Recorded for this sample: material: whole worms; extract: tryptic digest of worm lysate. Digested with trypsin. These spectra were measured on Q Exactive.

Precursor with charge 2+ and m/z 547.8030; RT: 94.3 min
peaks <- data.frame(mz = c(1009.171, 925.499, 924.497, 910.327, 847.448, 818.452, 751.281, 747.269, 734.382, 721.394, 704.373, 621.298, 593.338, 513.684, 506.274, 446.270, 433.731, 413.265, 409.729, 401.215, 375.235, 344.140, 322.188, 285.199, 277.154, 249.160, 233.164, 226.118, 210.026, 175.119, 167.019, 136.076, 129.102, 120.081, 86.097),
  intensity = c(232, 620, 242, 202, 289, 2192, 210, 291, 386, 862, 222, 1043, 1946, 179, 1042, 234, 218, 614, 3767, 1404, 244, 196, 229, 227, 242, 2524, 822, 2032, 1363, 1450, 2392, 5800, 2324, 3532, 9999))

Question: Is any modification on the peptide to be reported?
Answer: No reportable modification.

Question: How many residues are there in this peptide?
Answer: Residues: 9.

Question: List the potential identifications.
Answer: YLPQFGLTR (confidence 99%)

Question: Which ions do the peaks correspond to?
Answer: imm L/I at 86.097, imm Y at 136.076, y_7++ at 409.729, imm F at 120.081, a_2 at 249.160, y_7 at 818.452, int. PQ at 226.118, y_5 at 593.338, y_1 at 175.119, y_7-NH3++ at 401.215, y_6 at 721.394, b_2 at 277.154, y_4 at 446.270, y_6-NH3 at 704.373
Likely interfering peptide: DKGGC[Carbamidomethyl]NDYLDMLSR, 3+, precursor 548.58. Ions: y_3 at 375.235, y_4 at 506.274, y_5 at 621.298, y_6 at 734.382, b_7 at 747.269, b_8 at 910.327